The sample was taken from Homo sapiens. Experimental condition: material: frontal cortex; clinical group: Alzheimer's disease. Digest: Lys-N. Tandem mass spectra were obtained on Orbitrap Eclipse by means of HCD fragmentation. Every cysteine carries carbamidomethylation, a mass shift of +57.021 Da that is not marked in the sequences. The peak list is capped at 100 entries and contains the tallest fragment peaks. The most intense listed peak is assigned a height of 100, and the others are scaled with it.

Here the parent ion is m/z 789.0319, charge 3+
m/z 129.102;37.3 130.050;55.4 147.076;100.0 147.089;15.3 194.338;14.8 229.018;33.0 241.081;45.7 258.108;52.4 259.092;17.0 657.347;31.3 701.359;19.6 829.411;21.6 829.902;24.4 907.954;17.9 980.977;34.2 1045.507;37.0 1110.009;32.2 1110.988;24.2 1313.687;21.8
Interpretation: KKLEKEEEEGISQESSEEEQ
Reliability: high, 90%
Modifications: none
Formula: C96H157N25O44
Theoretical neutral mass: 2364.0816 Da
Precursor error: -3.3 ppm
Bonds covered: 5 of 19
Protein match: High mobility group protein HMG-I/HMG-Y (HMGA1, P17096)
Species: Homo sapiens
Neutral mass: 2364.074 Da
Residues whose order the peaks leave open: L3-I11, S12-E14, S15-E17
Peak annotations: 129.102 [b2 2+], 130.050 [y1-NH3], 147.076 [y1], 258.108 [y2-H2O], 259.092 [y2-NH3], 657.347 [b11 2+], 829.411 [b14 2+], 980.977 [b17 2+], 1110.009 [b19 2+], 1313.687 [b11]